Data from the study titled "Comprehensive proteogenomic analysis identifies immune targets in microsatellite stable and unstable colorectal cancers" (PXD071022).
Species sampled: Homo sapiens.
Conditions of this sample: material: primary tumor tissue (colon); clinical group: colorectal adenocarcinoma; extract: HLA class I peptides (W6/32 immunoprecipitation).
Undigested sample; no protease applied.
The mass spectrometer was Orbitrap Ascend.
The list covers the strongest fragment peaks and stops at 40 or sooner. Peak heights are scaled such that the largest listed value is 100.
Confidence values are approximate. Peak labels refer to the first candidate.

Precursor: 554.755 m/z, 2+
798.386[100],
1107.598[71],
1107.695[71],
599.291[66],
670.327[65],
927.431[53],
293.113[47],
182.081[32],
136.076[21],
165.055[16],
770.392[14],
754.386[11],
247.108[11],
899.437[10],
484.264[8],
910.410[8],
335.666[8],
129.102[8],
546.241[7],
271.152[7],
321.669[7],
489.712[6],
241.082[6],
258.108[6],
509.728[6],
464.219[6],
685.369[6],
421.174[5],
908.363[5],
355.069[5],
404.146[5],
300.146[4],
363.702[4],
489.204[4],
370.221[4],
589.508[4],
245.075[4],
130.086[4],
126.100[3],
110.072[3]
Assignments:
y1: 182.081
b2: 271.152
b3: 370.221
b4: 484.264
b5: 599.291
b5 2+: 300.146
b6: 670.327
b6 2+: 335.666
b7: 798.386
b8: 927.431
b8 2+: 464.219
y2-H2O: 293.113
y3-H2O: 421.174
b8-NH3: 910.410
a7: 770.392
a8: 899.437
prec-NH3 2+: 546.241
QE internal: 258.108
Imm-Y: 136.076
Peptide call: NRVNDAQEY
Est. probability: 99%
Calculated monoisotopic mass: 1107.4945 Da | Share of listed intensity explained: 64% | Bonds covered: 7 of 8 | Source protein: Fetuin-B (FETUB, Q9UGM5) | Protein positions: 65-73 | Taxon: Homo sapiens